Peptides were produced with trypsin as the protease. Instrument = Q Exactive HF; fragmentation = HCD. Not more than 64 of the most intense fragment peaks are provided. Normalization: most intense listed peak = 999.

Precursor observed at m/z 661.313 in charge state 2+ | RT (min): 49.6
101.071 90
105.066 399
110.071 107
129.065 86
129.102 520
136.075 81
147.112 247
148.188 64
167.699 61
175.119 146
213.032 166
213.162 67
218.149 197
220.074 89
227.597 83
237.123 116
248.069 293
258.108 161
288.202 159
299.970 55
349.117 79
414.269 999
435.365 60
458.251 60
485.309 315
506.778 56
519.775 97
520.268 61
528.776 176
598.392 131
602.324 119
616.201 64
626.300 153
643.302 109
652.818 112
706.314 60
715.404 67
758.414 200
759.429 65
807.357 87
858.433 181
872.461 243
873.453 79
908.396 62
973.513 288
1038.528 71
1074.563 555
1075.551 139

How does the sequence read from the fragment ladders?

The precursor, m/z 661.313 with charge state 2+, has neutral mass 1320.611 Da.

y ions: C-terminus first, starting mass water plus a proton (19.018):
y1 147.112: +128.094 = K
y2 218.149: +71.037 = A
y4 414.269: +196.120 = maybe P + V; order not shown
y5 485.309: +71.040 = A
y6 598.392: +113.083 = L/I
y7 758.414: +160.022 = C(+57.02)
y8 872.461: +114.047 = N
y9 973.513: +101.052 = T
y10 1074.563: +101.050 = T
Remaining mass between the last y ion and MH+: 247.06 = maybe C(+57.02) + S; order not shown

b series, read from the N-terminus, starting from a proton (1.007):
b2 248.069: +247.062 = maybe C(+57.02) + S; order not shown
b3 349.117: +101.048 = T

These singly charged ions give only part of the sequence: {247.062}TTNC(cam)LA{196.120}AK. L = Leu or Ile.

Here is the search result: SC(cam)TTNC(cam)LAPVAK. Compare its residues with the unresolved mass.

- SC(cam): calculated 247.063, observed 247.062
- PV: calculated 196.121, observed 196.120
The whole peptide comes to 1320.617 Da, against 1320.611 measured.

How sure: 0.99
Fragment matches: 147.112 = y(1) +K | 218.149 = y(2) +A | 414.269 = y(4) +PV | 485.309 = y(5) +A | 598.392 = y(6) +L | 758.414 = y(7) +C(cam) | 872.461 = y(8) +N | 973.513 = y(9) +T | 1074.563 = y(10) +T | 248.069 = b(2) +SC(cam) | 349.117 = b(3) +T | 129.102 = y(1)-H2O | 528.776 = y(10)-H2O^2 | 220.074 = a(2)